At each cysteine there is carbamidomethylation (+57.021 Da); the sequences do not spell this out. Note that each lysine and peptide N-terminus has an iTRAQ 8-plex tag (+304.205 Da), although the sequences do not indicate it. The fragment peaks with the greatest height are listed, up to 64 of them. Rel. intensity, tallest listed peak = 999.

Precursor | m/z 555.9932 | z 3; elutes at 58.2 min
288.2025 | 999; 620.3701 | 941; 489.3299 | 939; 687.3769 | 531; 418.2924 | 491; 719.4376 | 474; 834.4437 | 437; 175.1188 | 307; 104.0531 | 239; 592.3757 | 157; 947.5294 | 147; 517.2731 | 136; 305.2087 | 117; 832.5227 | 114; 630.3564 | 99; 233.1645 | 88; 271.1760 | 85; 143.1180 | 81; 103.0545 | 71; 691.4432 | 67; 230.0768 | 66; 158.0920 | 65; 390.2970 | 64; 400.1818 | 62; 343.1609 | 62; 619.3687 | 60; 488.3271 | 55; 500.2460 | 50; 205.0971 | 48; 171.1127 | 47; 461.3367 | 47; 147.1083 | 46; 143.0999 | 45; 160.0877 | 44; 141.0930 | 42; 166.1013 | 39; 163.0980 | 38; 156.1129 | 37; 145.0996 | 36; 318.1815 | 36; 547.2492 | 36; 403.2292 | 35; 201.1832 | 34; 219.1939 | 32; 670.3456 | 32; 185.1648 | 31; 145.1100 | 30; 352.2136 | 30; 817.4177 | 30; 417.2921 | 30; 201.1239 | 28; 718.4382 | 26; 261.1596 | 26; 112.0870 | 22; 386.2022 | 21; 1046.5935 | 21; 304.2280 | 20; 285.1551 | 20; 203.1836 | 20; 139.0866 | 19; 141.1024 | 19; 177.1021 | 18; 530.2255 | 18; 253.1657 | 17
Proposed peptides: {"IAMVLFGINDIR": 0.99}
Calculated mass: 1664.9591 Da
Precursor error: -0.8 ppm
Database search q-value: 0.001
Neutral mass: 1664.958 Da
Identified fragments: immonium M at 104.0531; immonium R-17 at 112.0870; GI-28 internal at 143.1180; y_1-17 at 158.0920; GI internal at 171.1127; y_1 at 175.1188; FG-28 internal at 177.1021; FG internal at 205.0971; ND internal at 230.0768; LF-28 internal at 233.1645; LF internal at 261.1596; y_2-17 at 271.1760; GIN internal at 285.1551; y_2 at 288.2025; LFG internal at 318.1815; IND internal at 343.1609; y_3-17 at 386.2022; a_1 at 390.2970; GIND internal at 400.1818; y_3 at 403.2292; b_1 at 418.2924; a_2 at 461.3367; b_2 at 489.3299; y_4-17 at 500.2460; y_4 at 517.2731; a_3 at 592.3757; b_3 at 620.3701; y_5 at 630.3564; y_6-17 at 670.3456; y_6 at 687.3769; a_4 at 691.4432; b_4 at 719.4376; y_7-17 at 817.4177; b_5 at 832.5227; y_7 at 834.4437; y_8 at 947.5294; y_9 at 1046.5935

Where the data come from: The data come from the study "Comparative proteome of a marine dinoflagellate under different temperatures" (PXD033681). Origin (species): Prorocentrum donghaiense. The study asks how temperature changes the proteome of the marine dinoflagellate Prorocentrum donghaiense. Cultures were acclimated semi-continuously at 19, 22, 25 and 28 °C, and two biological replicates per temperature were combined in one iTRAQ 8-plex set that was fractionated before LC-MS/MS. Recorded for this sample: material: cells; medium: K medium in filtered seawater (30 psu); itraq mix: 19, 22, 25 and 28 °C, two biological replicates each. Proteins were cut into peptides with trypsin. The mass spectrometer used was Q Exactive, with HCD as the fragmentation method.